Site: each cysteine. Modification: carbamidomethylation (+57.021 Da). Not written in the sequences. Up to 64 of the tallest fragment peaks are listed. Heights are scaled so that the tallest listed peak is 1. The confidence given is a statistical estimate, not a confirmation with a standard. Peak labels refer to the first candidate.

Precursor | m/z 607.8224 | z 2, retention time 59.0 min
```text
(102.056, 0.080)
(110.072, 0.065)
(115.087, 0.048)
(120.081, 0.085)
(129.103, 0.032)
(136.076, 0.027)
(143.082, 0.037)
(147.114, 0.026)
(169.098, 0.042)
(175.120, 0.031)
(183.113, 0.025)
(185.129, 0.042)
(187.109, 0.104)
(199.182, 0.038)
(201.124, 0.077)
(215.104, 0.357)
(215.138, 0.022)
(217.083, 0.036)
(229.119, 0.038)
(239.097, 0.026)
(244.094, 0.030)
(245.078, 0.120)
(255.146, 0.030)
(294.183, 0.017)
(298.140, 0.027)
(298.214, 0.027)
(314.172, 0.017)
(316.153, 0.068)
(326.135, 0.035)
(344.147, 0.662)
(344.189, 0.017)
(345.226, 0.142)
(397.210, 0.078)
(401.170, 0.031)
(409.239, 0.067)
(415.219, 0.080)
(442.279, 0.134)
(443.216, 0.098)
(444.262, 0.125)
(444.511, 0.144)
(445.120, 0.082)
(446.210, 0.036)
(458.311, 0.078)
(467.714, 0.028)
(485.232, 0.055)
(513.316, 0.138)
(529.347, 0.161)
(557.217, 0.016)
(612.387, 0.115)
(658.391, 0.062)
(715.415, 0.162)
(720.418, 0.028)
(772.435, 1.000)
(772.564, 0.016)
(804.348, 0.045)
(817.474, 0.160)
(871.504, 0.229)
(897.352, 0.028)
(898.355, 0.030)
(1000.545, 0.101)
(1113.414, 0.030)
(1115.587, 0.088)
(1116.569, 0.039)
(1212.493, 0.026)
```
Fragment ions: y3 +GRL at 345.226; y4 +L at 458.311; y5 +A at 529.347; y6 +E at 658.391; y7 +G at 715.415; y8 +G at 772.435; y9 +V at 871.504; y10 +E at 1000.545; b2 +VD at 215.104; b3 +E at 344.147; b4 +V at 443.216; b3-H2O at 326.135; a2 at 187.109; a3 at 316.153; a4 at 415.219; int(AL) at 185.129; int(EV-CO) at 201.124; int(DE-CO) at 217.083; int(EV) at 229.119; int(GGE) at 244.094; int(DE) at 245.078; int(EAL) at 314.172; int(DEVG) at 401.170; immonium E at 102.056
Assignment: VDEVGGEALGRL [confident, 99%]
Modifications: none; Formula: C51H87N15O19; Theoretical neutral mass: 1213.6303 Da; Precursor error: -0.0 ppm; Backbone bonds with an ion: 8 of 11; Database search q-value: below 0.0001; Specificity: one end was not made by the enzyme; Residues whose order the peaks leave open: V1-D2, G10-L12

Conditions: organism=Homo sapiens. Conditions of this sample: material: tracheal aspirate; clinical group: intubated premature infant with lung injury. The digesting enzyme was trypsin. Acquired on Q Exactive with HCD.